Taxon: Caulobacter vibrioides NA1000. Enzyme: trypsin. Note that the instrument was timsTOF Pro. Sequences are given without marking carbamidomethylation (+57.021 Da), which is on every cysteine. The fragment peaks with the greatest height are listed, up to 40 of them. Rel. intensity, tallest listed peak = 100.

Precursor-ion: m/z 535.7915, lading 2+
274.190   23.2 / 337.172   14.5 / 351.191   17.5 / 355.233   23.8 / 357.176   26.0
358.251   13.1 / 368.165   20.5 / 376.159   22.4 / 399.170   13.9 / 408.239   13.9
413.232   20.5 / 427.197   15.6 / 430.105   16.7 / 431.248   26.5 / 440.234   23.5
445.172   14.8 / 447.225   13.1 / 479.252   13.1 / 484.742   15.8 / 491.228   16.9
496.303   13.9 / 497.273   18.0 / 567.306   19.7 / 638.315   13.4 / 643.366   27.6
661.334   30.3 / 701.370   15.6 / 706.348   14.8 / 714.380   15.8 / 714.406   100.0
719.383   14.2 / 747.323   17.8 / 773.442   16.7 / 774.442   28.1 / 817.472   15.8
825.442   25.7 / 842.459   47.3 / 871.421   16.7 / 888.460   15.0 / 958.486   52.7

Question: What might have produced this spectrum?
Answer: IDQAFAHLR (firm)

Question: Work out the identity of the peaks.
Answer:
m/z 714.406: y6
m/z 842.459: y7
m/z 643.366: y5
m/z 357.176: b3
m/z 825.442: y7-NH3
m/z 408.239: y3-NH3
m/z 496.303: y4
m/z 479.252: y8 2+